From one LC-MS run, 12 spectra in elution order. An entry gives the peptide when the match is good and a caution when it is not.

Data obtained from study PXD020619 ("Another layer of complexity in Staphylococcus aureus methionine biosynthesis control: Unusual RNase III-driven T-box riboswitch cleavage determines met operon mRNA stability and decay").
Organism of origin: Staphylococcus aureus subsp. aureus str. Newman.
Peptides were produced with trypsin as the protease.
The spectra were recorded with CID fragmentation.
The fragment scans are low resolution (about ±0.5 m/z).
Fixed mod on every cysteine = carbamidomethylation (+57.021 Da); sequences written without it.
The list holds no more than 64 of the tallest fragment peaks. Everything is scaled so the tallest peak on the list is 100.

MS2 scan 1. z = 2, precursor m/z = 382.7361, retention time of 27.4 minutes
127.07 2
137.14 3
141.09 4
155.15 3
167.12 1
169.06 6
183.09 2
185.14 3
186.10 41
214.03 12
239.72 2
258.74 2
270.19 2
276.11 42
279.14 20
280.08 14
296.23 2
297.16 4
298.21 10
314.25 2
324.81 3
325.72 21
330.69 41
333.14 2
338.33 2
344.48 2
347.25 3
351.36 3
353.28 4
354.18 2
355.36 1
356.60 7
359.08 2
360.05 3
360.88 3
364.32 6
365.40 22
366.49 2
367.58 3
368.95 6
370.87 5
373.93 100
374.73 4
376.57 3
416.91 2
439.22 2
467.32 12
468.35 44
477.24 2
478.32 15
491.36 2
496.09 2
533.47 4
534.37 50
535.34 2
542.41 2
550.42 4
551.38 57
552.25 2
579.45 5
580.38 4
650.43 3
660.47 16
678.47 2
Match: APAGIGIR(+10.01)
Match probability: 99%
Calculated mass: 763.4580 Da
Bonds covered: 4 of 7
Marked peaks:
- y1 +R(+10.01), 185.14
- y2 +I, 298.21
- y4 +IG, 468.35
- b2 +AP, 169.06
- b4 +AG, 297.16
- b6 +IG, 467.32
- y6-NH3, 579.45
- b4-H2O, 279.14
- a2, 141.09
- parent-H2O(2+), 373.93

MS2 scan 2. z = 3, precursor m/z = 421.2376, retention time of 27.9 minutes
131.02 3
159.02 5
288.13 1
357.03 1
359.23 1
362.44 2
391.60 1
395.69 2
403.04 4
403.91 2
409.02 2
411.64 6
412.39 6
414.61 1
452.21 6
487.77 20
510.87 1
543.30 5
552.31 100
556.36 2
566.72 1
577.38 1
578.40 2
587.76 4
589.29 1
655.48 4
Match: SAEALNNQIR(+10.01)K(+8.01)
Match probability: 99%
Calculated mass: 1260.6905 Da
Bonds covered: 5 of 10
Marked peaks:
- y6(2+), 395.69
- y7(2+) +L, 452.21
- y8(2+) +A, 487.77
- y9(2+) +E, 552.31
- y10(2+) +A, 587.76
- b2 +SA, 159.02
- y9-H2O(2+), 543.30
- a2, 131.02

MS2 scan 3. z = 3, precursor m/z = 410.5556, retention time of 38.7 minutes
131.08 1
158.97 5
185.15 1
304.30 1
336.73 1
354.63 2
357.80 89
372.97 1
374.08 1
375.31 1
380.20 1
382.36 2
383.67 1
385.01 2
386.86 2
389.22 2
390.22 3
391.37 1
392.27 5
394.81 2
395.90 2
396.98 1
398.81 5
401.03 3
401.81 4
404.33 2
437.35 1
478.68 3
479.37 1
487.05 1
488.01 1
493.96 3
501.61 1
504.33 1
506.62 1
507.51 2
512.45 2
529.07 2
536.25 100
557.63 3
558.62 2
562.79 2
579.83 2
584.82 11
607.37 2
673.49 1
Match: ASPEHPVLVDR(+10.01)
Match probability: 99%
Calculated mass: 1228.6440 Da
Bonds covered: 3 of 10
Marked peaks:
- y9(2+), 536.25
- y9(3+), 357.80
- y10(3+) +S, 386.86
- b2 +AS, 158.97
- b4 +PE, 385.01
- y8-H2O(2+), 478.68

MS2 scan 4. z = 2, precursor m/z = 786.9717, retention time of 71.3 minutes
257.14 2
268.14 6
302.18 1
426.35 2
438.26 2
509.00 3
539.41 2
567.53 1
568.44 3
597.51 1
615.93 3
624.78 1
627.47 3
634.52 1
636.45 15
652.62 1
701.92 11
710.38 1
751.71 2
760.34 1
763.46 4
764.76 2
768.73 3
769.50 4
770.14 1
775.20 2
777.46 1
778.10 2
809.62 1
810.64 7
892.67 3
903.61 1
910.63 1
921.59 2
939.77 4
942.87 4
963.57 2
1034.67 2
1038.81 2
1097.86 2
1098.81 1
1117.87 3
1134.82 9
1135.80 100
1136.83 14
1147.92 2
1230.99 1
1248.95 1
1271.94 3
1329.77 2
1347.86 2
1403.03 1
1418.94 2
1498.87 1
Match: AVMK(+8.01)PVEGTILTVAK(+8.01)
Match probability: 99%
Calculated mass: 1571.9291 Da
Bonds covered: 9 of 14
Marked peaks:
- y8, 810.64
- y9 +E, 939.77
- y10 +V, 1038.81
- y11 +P, 1135.80
- y11(2+), 568.44
- y12 +K(+8.01), 1271.94
- y12(2+), 636.45
- y13(2+) +M, 701.92
- y14(2+) +V, 751.71
- b4, 438.26
- b7 +PVE, 763.46
- b10 +GTI, 1034.67
- b11 +L, 1147.92
- y11-H2O, 1117.87
- y12-H2O(2+), 627.47
- parent-H2O(2+), 778.10
- y11 isotope, 1136.83

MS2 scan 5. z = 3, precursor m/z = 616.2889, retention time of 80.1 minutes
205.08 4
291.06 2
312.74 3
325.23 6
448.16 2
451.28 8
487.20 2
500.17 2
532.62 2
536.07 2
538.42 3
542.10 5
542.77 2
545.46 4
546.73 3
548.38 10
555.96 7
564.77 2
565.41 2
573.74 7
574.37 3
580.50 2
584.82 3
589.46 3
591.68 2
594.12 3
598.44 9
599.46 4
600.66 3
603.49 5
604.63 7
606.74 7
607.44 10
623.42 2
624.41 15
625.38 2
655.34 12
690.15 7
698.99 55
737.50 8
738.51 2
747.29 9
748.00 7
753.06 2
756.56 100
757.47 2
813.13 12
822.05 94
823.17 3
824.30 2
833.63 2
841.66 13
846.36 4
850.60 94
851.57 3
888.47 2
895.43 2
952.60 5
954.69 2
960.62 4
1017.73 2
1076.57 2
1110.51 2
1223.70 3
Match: FGMDSYGHSQLPSDGLK(+8.01)
Match probability: 99%
Calculated mass: 1845.8447 Da
Bonds covered: 10 of 16
Marked peaks:
- y3 +GLK(+8.01), 325.23
- y6 +PSD, 624.41
- y6(2+), 312.74
- y7 +L, 737.50
- y9 +SQ, 952.60
- y10(2+) +H, 545.46
- y12(2+) +YG, 655.34
- y13(2+) +S, 698.99
- y14(2+) +D, 756.56
- y15(2+) +M, 822.05
- y15(3+), 548.38
- y16(2+) +G, 850.60
- b2 +FG, 205.08
- b4 +MD, 451.28
- b8, 895.43
- b10 +SQ, 1110.51
- b10(2+), 555.96
- b11 +L, 1223.70
- y6-NH3, 607.44
- y14-H2O(2+), 747.29
- y15-H2O(2+), 813.13
- y16-H2O(2+), 841.66
- b10-H2O(2+), 546.73
- y6 isotope, 625.38
- y7 isotope, 738.51

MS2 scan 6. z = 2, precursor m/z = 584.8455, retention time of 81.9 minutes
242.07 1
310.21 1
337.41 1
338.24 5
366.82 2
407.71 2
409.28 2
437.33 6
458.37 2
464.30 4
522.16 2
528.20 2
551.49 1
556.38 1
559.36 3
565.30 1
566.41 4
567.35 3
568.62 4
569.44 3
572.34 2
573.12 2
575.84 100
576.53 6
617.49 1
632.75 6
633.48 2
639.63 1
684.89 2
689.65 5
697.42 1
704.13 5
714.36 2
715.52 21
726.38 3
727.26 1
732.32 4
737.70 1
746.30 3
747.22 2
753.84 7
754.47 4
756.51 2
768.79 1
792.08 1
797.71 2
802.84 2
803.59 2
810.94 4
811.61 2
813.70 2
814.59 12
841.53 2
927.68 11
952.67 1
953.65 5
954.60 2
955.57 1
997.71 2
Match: QIIVEQFGVK(+8.01)
Match probability: 60%
Marked peaks:
- y6, 715.52
- y7 +V, 814.59
- y8 +I, 927.68
- b3-NH3, 338.24
- b4-NH3, 437.33
- b5-NH3, 566.41
- parent-H2O(2+), 575.84

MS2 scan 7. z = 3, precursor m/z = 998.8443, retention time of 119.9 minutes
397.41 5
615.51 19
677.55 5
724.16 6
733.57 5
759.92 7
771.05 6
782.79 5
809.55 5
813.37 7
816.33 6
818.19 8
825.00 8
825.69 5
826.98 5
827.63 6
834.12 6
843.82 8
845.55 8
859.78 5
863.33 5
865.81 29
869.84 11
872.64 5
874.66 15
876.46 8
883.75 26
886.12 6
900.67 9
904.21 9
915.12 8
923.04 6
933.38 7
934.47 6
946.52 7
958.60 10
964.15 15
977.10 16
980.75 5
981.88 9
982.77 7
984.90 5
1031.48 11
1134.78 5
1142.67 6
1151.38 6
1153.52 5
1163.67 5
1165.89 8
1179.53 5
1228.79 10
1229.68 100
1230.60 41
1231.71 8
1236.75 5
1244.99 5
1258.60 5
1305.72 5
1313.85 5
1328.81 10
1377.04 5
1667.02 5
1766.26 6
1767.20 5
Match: LK(+8.01)VSTTPDASDVFIIAVPTPNNDDQYR(+10.01)
Match probability: 60%
Marked peaks:
- y8, 1031.48
- y10 +PT, 1229.68
- y10(2+), 615.51
- y11 +V, 1328.81
- b16, 1667.02
- b16(2+), 834.12
- b17 +V, 1766.26
- b17(2+), 883.75
- b16-H2O(2+), 825.00
- b17-H2O(2+), 874.66
- y10 isotope, 1230.60
- b17 isotope, 1767.20

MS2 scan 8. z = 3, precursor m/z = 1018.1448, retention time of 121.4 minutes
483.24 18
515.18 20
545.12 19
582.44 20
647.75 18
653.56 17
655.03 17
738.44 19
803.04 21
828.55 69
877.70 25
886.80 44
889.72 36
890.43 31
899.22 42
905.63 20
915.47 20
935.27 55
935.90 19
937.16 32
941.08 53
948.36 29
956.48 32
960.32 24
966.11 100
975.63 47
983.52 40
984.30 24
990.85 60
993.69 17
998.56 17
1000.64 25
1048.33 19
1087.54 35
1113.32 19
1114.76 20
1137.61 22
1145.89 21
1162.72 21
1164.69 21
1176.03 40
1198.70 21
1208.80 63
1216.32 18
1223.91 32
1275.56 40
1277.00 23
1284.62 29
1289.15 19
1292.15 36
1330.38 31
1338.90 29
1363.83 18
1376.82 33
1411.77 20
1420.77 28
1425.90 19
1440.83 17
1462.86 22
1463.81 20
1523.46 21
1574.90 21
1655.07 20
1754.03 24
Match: TLYPEVSEQDLPNCATFPNQMIEYGK(+8.01)
Match probability: 55%
Marked peaks:
- y9, 1087.54
- y15(2+), 889.72
- y20(2+), 1176.03
- b10, 1162.72
- b17(2+), 983.52
- b25-H2O(2+), 1440.83
- b11 or b22(2+), 1275.56

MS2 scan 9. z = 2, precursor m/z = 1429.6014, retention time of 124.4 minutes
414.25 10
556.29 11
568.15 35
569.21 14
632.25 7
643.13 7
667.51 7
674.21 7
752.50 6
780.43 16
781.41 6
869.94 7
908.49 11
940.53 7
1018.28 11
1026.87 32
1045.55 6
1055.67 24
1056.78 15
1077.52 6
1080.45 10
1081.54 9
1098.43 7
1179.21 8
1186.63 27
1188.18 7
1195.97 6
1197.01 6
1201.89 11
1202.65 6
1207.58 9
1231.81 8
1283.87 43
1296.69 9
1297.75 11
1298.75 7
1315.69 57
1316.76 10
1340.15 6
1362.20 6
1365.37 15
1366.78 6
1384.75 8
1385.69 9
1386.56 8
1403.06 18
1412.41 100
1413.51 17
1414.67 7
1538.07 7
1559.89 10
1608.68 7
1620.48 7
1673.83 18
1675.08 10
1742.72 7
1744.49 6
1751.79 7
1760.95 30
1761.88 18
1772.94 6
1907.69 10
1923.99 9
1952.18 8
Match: EYGVNEDQYSNEDEMFQLVHDMR(+10.01)
Match probability: 99%
Calculated mass: 2857.1835 Da
Bonds covered: 14 of 22
Marked peaks:
- y4, 568.15
- y5 +V, 667.51
- y6 +L, 780.43
- y7 +Q, 908.49
- y8 +F, 1055.67
- y9 +M, 1186.63
- y10 +E, 1315.69
- y12 +ED, 1559.89
- y13 +N, 1673.83
- y14 +S, 1760.95
- y15 +Y, 1923.99
- y16(2+) +Q, 1026.87
- y21(2+), 1283.87
- y22(2+) +Y, 1365.37
- b9, 1098.43
- y3-NH3, 414.25
- y10-H2O, 1297.75
- y14-H2O, 1742.72
- b6-H2O, 674.21
- b9-H2O, 1080.45
- y4 isotope, 569.21
- y6 isotope, 781.41
- y8 isotope, 1056.78
- y10-H2O isotope, 1298.75
- y10 isotope, 1316.76
- y14 isotope, 1761.88

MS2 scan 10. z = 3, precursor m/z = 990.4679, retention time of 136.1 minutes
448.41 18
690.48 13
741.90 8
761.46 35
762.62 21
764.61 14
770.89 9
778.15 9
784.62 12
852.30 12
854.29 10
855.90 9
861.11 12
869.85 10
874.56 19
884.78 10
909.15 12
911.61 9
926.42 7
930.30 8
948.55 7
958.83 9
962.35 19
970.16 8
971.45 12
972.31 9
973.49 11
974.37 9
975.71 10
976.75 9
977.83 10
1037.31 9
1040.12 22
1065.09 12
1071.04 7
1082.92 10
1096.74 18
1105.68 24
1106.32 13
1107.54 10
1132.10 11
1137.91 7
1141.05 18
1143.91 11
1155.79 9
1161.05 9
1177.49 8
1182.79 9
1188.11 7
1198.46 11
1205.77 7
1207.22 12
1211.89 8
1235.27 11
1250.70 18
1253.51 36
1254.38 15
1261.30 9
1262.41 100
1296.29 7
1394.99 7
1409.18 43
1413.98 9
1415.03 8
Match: GEGDSPWIHFDDTVYGGDFLANQPPVK(+8.01)
Match probability: 90%
Calculated mass: 2968.3759 Da
Bonds covered: 6 of 26
Marked peaks:
- y4, 448.41
- y6 +NQ, 690.48
- y7 +A, 761.46
- y8 +L, 874.56
- y12, 1250.70
- y22(2+), 1262.41
- y7 isotope, 762.62

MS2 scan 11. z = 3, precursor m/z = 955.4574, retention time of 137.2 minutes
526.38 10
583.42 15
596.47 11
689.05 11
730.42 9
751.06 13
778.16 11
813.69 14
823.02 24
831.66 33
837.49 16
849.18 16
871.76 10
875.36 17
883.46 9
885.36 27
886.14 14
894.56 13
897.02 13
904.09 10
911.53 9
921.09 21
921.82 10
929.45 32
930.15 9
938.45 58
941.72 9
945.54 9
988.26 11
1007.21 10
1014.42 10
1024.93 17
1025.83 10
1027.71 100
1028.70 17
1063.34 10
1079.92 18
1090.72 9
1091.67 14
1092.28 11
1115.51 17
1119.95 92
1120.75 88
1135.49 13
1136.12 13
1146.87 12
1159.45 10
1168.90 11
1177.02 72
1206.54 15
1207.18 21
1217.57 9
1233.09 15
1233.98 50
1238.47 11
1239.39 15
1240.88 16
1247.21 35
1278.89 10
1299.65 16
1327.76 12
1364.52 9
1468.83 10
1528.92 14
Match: EIFEQFVDCPVYVDNDANIAALGEK(+8.01)
Match probability: 60%
Marked peaks:
- y6, 596.47
- y9 +ANI, 894.56
- y14(2+), 751.06
- y16(2+) +PV, 849.18
- b11, 1364.52
- b14(2+) +YVD, 871.76
- b7-H2O, 875.36
- y12 or y22(2+), 1238.47

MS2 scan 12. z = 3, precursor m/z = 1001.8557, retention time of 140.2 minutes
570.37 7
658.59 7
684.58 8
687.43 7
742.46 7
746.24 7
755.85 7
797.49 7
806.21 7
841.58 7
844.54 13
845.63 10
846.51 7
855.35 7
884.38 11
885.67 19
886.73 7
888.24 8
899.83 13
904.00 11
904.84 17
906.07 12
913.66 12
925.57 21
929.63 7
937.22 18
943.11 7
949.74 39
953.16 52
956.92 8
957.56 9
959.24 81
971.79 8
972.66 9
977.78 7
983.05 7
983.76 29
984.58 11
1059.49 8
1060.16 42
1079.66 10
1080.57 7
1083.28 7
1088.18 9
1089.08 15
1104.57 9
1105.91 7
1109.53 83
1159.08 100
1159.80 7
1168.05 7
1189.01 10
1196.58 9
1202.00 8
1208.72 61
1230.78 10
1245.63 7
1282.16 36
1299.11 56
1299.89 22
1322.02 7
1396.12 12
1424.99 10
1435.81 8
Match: GAPNTFVVVDMPIGAVGISMTQDLNHALK(+8.01)
Match probability: 90%
Calculated mass: 3002.5449 Da
Bonds covered: 10 of 28
Marked peaks:
- y13, 1435.81
- y18(2+), 937.22
- y20(2+) +DM, 1060.16
- y21(2+) +V, 1109.53
- y22(2+) +V, 1159.08
- y23(2+) +V, 1208.72
- y23(3+), 806.21
- y24(2+) +F, 1282.16
- y24(3+), 855.35
- y27(3+) +PNT, 959.24
- y28(3+) +A, 983.05
- b7, 687.43
- b9 +VV, 885.67
- b19(2+), 913.66
- b6-H2O, 570.37
- b9 isotope, 886.73